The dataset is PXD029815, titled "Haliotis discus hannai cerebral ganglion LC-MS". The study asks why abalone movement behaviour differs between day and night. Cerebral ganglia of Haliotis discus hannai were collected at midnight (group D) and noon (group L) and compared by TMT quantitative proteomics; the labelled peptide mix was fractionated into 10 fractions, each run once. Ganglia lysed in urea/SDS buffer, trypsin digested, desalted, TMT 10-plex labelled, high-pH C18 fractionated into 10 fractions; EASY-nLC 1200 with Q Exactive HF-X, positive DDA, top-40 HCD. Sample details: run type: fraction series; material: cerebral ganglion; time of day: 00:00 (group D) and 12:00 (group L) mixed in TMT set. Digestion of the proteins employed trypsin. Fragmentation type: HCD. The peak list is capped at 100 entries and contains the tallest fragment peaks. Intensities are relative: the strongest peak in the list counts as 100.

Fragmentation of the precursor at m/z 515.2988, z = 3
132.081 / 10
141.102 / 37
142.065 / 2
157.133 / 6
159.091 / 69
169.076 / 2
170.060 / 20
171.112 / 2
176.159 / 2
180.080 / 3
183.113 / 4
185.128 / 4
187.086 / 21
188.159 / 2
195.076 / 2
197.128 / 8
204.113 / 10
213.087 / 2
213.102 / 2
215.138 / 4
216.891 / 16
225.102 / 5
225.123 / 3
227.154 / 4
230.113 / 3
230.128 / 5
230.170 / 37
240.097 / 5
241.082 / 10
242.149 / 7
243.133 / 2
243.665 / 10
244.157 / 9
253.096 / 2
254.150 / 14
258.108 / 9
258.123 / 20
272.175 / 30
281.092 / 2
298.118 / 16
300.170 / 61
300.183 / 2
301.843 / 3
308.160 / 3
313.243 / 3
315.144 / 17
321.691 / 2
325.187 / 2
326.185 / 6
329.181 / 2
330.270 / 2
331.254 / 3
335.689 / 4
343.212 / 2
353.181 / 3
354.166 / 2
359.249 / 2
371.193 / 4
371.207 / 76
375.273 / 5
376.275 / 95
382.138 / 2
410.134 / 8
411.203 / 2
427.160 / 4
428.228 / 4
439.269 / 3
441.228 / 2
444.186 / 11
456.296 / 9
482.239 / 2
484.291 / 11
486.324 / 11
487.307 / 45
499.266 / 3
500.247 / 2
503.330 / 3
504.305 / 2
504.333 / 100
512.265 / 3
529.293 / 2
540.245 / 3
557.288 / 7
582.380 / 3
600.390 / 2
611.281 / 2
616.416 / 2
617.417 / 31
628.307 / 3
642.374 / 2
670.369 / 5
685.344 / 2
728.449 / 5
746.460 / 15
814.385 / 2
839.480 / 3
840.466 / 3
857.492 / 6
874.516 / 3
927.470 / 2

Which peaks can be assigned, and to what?
376.275 (y1 +K[+229.1629]), 504.333 (y2 +Q), 617.417 (y3 +L), 746.460 (y4 +E), 874.516 (y5 +Q), 300.170 (b2 +IW), 371.207 (b3 +A), 484.291 (b4 +I), 670.369 (b5 +W), 927.470 (b7 +QE), 359.249 (y1-NH3), 486.324 (y2-H2O), 487.307 (y2-NH3), 244.157 (y2-NH3++), 600.390 (y3-NH3), 728.449 (y4-H2O), 857.492 (y5-NH3), 272.175 (a2), 343.212 (a3), 456.296 (a4), 642.374 (a5), 157.133 (internal AI-CO), 185.128 (internal AI), 215.138 (internal EL-CO), 225.123 (internal EL-H2O), 230.113 (internal QE-CO), 230.128 (internal WA-CO), 240.097 (internal QE-H2O), 242.149 (internal LQ), 243.133 (internal EL), 258.108 (internal QE), 258.123 (internal WA), 315.144 (internal WQ), 353.181 (internal QEL-H2O), 371.193 (internal QEL), 428.228 (internal IWQ), 444.186 (internal WQE), 499.266 (internal AIWQ), 557.288 (internal WAIW), 159.091 (imm. W), 230.170 (intact tag)

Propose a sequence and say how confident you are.
IWAIWQELQK[+229.1629]
Posterior probability: 99%
Other possibilities: none found

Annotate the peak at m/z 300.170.
Identity of m/z 300.170: b2 - the first 2 residues (IW), charge 1+.